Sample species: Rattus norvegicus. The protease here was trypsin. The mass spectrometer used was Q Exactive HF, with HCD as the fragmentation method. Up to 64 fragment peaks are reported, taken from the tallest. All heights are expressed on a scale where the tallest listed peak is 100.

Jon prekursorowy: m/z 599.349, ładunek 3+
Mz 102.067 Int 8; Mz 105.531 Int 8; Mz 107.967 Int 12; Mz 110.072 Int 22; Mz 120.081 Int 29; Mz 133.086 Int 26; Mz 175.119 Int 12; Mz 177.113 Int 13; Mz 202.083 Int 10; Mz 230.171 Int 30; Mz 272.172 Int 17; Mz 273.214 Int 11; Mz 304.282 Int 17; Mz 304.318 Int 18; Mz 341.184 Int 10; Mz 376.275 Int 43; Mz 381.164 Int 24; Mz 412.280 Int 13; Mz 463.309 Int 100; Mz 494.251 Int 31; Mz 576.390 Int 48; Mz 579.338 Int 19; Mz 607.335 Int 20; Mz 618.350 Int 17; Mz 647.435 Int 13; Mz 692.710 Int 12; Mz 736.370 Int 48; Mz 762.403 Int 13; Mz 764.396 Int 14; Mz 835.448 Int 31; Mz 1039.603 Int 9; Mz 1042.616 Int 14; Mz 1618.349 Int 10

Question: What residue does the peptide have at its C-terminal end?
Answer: K = lysine.

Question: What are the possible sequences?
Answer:
* (+229.16)-C(+47.98)IIEVLSNALSK(+229.16) | 0.90

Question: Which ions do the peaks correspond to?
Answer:
mz,ion
376.275,y1
463.309,y2
576.390,y3
647.435,y4
381.164,b1
494.251,b2
607.335,b3
736.370,b4
835.448,b5
579.338,a3
202.083,internal-SN
230.171,intact tag